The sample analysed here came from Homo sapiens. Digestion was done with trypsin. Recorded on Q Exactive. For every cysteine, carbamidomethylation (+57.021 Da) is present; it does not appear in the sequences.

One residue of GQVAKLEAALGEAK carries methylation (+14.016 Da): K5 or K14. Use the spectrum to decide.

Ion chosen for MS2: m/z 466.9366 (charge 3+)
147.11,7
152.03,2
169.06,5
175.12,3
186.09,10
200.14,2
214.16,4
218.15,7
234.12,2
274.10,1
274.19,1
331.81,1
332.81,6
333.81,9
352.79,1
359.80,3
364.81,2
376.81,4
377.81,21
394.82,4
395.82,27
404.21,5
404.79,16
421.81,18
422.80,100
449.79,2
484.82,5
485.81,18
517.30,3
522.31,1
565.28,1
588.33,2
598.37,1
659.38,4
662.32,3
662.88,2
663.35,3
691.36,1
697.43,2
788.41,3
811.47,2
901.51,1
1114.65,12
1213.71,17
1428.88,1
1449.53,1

Answer: K5 (GQVAK[Methyl]LEAALGEAK). The site that agrees with y1 at 147.11, y2 at 218.15 and y4 at 404.21 is K5 and not K14.

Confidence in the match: highly likely, 90%
Peak assignments: 1213.71 = y12; 1114.65 = y11; 186.09 = b2; 218.15 = y2; 147.11 = y1; 404.21 = y4; 169.06 = b2-NH3; 659.38 = y7; 517.30 = y5; 788.41 = y8; 588.33 = y6; 662.88 = y13-NH3++; 811.47 = b8; 200.14 = y2-H2O; 901.51 = y9; 522.31 = y10++